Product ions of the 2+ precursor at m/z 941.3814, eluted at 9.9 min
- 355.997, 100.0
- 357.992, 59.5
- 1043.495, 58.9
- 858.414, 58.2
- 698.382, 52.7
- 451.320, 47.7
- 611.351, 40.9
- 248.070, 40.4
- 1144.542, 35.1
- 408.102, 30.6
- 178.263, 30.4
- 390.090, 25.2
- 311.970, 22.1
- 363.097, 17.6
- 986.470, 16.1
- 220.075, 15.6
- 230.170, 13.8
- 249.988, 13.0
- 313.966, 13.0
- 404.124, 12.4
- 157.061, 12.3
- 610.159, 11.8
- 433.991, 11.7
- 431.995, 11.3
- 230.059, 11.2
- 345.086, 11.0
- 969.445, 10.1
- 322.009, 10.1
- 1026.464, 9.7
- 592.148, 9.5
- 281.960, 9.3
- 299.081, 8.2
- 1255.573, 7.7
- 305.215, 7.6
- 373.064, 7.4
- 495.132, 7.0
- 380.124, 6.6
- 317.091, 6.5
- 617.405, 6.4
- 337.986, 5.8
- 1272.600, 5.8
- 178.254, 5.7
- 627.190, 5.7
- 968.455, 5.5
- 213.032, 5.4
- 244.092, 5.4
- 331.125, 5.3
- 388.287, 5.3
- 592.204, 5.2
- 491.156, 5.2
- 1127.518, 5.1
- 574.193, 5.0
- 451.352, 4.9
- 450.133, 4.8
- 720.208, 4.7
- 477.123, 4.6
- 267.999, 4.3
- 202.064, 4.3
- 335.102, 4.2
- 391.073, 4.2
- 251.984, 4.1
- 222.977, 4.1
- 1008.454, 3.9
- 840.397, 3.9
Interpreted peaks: 451.320 -> y1 | 611.351 -> y2 | 698.382 -> y3 | 858.414 -> y4 | 986.470 -> y5 | 1043.495 -> y6 | 1144.542 -> y7 | 1272.600 -> y8 | 248.070 -> b2 | 408.102 -> b3 | 495.132 -> b4 | 610.159 -> b5 | 840.397 -> y4-H2O | 968.455 -> y5-H2O | 969.445 -> y5-NH3 | 1026.464 -> y6-NH3 | 1127.518 -> y7-NH3 | 1255.573 -> y8-NH3 | 230.059 -> b2-H2O | 390.090 -> b3-H2O | 477.123 -> b4-H2O | 592.148 -> b5-H2O | 720.208 -> b6-H2O | 220.075 -> a2 | 244.092 -> DQ internal | 317.091 -> SC(+57.02)S-H2O internal | 331.125 -> SDQ internal | 335.102 -> SC(+57.02)S internal | 345.086 -> C(+57.02)SD-H2O internal | 363.097 -> C(+57.02)SD internal | 491.156 -> C(+57.02)SDQ internal | 305.215 -> intact tag
Possible sequences:
1. C(+57.02)SC(+57.02)SDQTGQC(+57.02)SC(+57.02)K(+304.21) 99%
Monoisotopic mass: 1880.7446 Da
Precursor mass error: +1.9 ppm
Share of listed intensity explained: 58%
Bonds covered: 11 of 12
Protein: Laminin subunit alpha-2 (Lama2, Q60675)
Residues: 1121-1133
Organism: Mus musculus

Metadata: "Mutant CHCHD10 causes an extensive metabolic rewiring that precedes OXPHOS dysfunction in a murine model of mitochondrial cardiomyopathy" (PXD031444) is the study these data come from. In terms of species, the sample is from Mus musculus. Conditions of this sample: material: heart. Digestion: trypsin. Run on Orbitrap Fusion Lumos, fragmented with HCD.